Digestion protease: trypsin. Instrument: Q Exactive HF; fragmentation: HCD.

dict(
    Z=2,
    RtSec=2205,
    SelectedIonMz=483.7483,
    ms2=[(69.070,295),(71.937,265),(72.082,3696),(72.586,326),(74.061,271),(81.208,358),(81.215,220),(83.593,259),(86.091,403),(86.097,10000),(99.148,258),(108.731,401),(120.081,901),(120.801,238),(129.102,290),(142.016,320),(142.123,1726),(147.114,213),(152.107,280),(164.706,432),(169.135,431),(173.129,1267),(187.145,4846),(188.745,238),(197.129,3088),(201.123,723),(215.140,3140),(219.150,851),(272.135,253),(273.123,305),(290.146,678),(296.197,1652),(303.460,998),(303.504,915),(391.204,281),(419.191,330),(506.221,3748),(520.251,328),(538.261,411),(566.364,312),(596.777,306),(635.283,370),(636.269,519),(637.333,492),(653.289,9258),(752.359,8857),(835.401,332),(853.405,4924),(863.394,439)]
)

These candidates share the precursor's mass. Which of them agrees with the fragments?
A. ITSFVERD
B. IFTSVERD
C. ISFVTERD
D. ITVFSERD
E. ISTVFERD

Answer: D

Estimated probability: 0.99
Ion assignments: 290.146 is y2 | 419.191 is y3 | 506.221 is y4 | 653.289 is y5 | 752.359 is y6 | 853.405 is y7 | 215.140 is b2 | 272.135 is y2-H2O | 273.123 is y2-NH3 | 635.283 is y5-H2O | 636.269 is y5-NH3 | 835.401 is y7-H2O | 197.129 is b2-H2O | 296.197 is b3-H2O | 187.145 is a2 | 173.129 is internal TV-CO | 201.123 is internal TV | 520.251 is internal FSER | 72.082 is immonium V | 74.061 is immonium T | 86.097 is immonium L/I | 120.081 is immonium F